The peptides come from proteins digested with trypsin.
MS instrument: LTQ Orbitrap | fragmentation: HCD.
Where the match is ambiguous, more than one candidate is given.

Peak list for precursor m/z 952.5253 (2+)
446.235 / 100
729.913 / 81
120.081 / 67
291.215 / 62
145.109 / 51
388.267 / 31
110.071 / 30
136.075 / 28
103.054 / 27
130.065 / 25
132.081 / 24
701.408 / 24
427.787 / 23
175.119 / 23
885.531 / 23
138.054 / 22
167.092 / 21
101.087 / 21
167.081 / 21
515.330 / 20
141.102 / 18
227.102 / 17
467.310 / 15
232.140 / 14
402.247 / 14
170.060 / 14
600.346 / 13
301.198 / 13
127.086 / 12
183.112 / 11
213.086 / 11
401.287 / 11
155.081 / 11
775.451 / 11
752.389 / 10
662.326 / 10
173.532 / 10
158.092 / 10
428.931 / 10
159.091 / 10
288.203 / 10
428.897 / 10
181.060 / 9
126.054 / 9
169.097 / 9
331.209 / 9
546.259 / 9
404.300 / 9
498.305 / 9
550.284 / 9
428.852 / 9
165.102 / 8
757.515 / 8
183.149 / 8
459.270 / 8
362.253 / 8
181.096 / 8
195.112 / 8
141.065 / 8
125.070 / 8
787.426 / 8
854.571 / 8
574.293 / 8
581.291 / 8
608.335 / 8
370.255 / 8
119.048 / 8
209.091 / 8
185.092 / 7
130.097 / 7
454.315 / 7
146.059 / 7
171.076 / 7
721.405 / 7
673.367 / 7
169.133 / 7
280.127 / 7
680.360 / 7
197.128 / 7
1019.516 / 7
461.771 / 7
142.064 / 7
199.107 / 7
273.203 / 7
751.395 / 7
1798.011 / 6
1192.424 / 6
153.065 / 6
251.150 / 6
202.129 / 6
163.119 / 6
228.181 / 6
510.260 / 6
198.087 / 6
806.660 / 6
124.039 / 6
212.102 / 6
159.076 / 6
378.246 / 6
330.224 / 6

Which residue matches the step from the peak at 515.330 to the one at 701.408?
The gap is 186.078, which matches tryptophan (W), residue mass 186.079.

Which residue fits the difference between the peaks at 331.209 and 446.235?
Measured gap 115.026 versus residue mass 115.027: a match to asparagine (N) with deamidation.

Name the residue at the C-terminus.
It is arginine (R).

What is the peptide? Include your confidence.
[iTRAQ4plex]-SVN[Deamidated]GK[iTRAQ4plex]EDAIWNLLR - 99%

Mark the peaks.
145.109 is cleaved tag | 158.092 is y1-NH3 | 159.091 is imm(W) | 175.119 is y1 | 232.140 is b1 | 288.203 is y2 | 331.209 is b2 | 401.287 is y3 | 446.235 is b3 | 459.270 is int. GK[iTRAQ4plex]E | 498.305 is y4-NH3 | 510.260 is b7++ | 515.330 is y4 | 574.293 is int. N[Deamidated]GK[iTRAQ4plex]E | 701.408 is y5 | 721.405 is y11-NH3++ | 729.913 is y11++ | 752.389 is b11++ | 775.451 is b5 | 787.426 is y12++ | 885.531 is y7 | 1019.516 is b7

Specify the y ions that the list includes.
y1, y2, y3, y4, y5, y7, y11 and y12.

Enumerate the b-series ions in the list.
b1, b2, b3, b5, b7 and b11.

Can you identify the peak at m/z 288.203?
The ion at m/z 288.203 is y2, corresponding to the last 2 residues (LR), charge 1+.